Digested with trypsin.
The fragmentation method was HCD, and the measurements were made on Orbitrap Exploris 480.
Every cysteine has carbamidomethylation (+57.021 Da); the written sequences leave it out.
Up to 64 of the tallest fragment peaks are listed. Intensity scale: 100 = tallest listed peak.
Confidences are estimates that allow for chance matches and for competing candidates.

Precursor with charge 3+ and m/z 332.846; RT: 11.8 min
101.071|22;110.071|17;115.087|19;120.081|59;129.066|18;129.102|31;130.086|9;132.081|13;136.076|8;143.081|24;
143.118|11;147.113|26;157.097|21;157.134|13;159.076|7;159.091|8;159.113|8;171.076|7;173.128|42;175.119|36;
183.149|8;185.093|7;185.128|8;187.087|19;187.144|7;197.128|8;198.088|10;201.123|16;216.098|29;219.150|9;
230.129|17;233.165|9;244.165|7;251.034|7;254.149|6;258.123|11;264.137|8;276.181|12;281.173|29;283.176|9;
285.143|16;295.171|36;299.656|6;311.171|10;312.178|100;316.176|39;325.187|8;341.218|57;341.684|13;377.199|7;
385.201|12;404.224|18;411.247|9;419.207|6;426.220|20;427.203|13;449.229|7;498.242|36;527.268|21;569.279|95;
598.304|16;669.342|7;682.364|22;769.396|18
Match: VGASLAADHR, 99%
Modified residues: none | Calculated mass: 995.5148 Da | Matched intensity: 39% | Cleavages seen: 9 of 9 | Taxon: Streptomyces albidoflavus
Peak labels: y1 = 175.119, y2 = 312.178, y3 = 427.203, y4 = 498.242, y5 = 569.279, y5^2 = 285.143, y6 = 682.364, y6^2 = 341.684, y7 = 769.396, y7^2 = 385.201, y9^2 = 449.229, b2 = 157.097, a2 = 129.102, GAS-H2O internal = 198.088, GAS internal = 216.098, H immonium = 110.071
Likely co-fragmented peptide: AWAAATGGHR (3+, m/z 333.17): b2 = 258.123, y4 = 426.220, y5 = 527.268, y6 = 598.304, y7 = 669.342